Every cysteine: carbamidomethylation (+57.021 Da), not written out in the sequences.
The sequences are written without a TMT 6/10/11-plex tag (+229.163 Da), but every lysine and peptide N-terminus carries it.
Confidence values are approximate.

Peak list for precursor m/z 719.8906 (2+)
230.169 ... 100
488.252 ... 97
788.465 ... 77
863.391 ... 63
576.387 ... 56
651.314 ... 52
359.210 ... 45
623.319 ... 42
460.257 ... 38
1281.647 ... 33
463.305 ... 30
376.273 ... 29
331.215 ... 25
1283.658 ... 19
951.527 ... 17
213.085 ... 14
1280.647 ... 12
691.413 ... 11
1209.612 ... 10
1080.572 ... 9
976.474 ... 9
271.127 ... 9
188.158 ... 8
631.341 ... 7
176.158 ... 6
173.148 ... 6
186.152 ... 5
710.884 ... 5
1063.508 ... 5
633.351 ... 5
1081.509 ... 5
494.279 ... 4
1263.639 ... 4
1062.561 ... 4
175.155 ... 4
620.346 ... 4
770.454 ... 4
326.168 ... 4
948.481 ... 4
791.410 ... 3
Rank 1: EEYPDLSK
Probability: 99%
Mods: only the fixed ones | Elemental formula: C59[13C]8H105N11[15N]2O21 | Calculated monoisotopic mass: 1437.7757 Da | Error: -6.3 ppm | Bonds covered: 7 of 7 | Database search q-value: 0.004 | Neutral mass: 1437.767 Da | Termini: one end was not made by the enzyme | Order taken from the database: none
Matched peaks: 213.09 = internal PD, 230.17 = intact tag, 326.17 = internal PDL, 331.22 = a1, 359.21 = b1, 376.27 = y1, 460.26 = a2, 463.31 = y2, 488.25 = b2, 576.39 = y3, 623.32 = a3, 651.31 = b3, 691.41 = y4, 710.88 = p-H2O^2, 770.45 = y5-H2O, 788.47 = y5, 863.39 = b5, 948.48 = a6, 951.53 = y6, 976.47 = b6, 1062.56 = y7-H2O, 1063.51 = b7, 1080.57 = y7

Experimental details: Protease: trypsin. Peptide fragmentation: HCD.